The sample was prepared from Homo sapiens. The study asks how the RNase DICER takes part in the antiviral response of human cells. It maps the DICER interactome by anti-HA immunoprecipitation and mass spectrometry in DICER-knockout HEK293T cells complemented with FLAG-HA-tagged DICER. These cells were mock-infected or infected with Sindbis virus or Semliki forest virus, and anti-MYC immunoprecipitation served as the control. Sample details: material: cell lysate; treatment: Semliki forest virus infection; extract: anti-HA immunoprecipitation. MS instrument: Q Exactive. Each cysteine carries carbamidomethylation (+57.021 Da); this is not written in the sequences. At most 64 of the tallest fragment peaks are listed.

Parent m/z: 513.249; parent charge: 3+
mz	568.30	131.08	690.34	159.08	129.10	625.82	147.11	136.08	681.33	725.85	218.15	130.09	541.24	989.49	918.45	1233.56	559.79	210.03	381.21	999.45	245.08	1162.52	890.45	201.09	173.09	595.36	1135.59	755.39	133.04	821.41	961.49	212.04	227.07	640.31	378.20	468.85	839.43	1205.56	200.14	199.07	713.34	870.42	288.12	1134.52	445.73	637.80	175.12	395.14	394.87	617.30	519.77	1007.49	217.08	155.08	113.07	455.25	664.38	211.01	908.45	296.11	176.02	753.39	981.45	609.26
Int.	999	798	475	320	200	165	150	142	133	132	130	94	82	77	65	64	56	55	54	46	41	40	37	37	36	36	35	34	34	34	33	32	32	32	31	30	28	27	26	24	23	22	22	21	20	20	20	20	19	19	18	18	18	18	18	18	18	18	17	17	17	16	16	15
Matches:
1. SAEDPERLVCYAK, 99%
Monoisotopic mass: 1536.7242 Da | Residues the ladder does not order: none
Interpreted peaks: {"147.11": "y1+", "218.15": "y2+", "381.21": "y3+", "541.24": "y4+", "640.31": "y5+", "753.39": "y6+", "455.25": "y7++", "519.77": "y8++", "1135.59": "y9+", "568.30": "y9++", "625.82": "y10++", "690.34": "y11++", "725.85": "y12++", "159.08": "b2+", "288.12": "b3+", "129.10": "y1-H2O+", "130.09": "y1-NH3+", "200.14": "y2-H2O+", "559.79": "y9-NH3++", "617.30": "y10-NH3++", "681.33": "y11-H2O++", "131.08": "a2+", "173.09": "int. AE-CO", "201.09": "int. AE", "217.08": "int. ED-CO", "227.07": "int. ED-H2O", "245.08": "int. ED", "395.14": "int. CYA", "595.36": "int. PERLV", "755.39": "int. PERLVC", "133.04": "Imm-C(cam)", "136.08": "Imm-Y"}